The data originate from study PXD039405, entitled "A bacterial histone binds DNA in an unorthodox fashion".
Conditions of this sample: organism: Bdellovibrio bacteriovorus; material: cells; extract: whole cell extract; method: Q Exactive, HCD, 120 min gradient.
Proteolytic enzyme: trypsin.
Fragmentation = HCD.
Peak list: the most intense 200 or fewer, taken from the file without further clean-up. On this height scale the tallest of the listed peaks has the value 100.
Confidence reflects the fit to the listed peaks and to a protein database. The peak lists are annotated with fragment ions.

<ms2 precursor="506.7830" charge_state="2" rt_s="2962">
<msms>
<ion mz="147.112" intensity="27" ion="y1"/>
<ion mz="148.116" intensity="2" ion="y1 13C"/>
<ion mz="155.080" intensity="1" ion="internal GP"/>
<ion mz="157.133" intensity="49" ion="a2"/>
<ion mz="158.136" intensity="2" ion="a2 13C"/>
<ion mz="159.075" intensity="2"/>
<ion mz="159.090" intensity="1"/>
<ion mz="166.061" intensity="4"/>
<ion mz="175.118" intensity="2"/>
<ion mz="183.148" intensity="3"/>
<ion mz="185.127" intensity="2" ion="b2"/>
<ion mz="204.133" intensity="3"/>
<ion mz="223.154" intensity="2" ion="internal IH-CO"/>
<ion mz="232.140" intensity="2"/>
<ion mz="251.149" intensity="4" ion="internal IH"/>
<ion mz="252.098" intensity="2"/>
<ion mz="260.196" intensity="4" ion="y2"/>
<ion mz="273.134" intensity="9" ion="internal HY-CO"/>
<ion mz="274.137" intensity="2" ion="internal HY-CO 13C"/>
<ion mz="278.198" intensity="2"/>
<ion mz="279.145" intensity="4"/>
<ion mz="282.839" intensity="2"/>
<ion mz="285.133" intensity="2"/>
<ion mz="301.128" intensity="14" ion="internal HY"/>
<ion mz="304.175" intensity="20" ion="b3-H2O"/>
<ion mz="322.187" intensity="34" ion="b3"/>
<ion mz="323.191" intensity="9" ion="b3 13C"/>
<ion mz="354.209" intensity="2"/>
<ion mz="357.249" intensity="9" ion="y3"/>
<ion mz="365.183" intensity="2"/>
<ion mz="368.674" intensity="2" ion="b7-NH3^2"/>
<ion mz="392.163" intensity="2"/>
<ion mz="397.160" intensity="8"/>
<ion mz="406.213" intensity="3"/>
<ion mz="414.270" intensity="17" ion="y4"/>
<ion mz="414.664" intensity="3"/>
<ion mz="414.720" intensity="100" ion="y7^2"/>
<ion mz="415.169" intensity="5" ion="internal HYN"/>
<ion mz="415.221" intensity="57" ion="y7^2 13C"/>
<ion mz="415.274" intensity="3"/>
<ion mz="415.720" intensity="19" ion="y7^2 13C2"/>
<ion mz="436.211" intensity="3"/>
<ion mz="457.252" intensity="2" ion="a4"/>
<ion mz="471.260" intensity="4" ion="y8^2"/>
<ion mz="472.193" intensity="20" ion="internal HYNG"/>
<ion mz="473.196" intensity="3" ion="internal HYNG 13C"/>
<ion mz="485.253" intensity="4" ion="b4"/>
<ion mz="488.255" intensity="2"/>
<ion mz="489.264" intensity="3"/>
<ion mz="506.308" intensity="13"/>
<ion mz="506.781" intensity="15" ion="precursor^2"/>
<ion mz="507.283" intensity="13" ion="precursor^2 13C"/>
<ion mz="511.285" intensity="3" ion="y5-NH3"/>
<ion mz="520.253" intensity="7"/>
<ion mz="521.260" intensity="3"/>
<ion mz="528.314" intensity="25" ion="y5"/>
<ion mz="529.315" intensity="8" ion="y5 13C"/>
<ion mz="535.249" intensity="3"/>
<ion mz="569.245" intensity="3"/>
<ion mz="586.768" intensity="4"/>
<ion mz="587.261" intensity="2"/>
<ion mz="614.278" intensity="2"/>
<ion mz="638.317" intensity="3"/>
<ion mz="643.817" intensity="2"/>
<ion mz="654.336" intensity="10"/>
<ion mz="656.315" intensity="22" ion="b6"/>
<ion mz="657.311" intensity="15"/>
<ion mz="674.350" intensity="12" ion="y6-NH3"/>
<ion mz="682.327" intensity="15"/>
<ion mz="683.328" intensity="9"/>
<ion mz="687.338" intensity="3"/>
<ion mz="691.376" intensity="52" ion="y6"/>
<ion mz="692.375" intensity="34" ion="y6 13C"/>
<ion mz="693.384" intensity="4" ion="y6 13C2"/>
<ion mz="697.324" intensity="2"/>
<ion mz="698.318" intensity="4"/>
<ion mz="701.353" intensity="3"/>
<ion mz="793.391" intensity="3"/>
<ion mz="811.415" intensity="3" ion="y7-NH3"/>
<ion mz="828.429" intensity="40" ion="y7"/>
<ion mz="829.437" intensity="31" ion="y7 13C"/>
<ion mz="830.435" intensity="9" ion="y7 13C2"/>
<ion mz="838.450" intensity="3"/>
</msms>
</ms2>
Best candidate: AIHYNGPLK
ID confidence: 0.99
Modifications: none | Calculated monoisotopic mass: 1011.5502 Da | Precursor mass error: +1.3 ppm | Matched intensity: 80% | Stretches of unproven order: none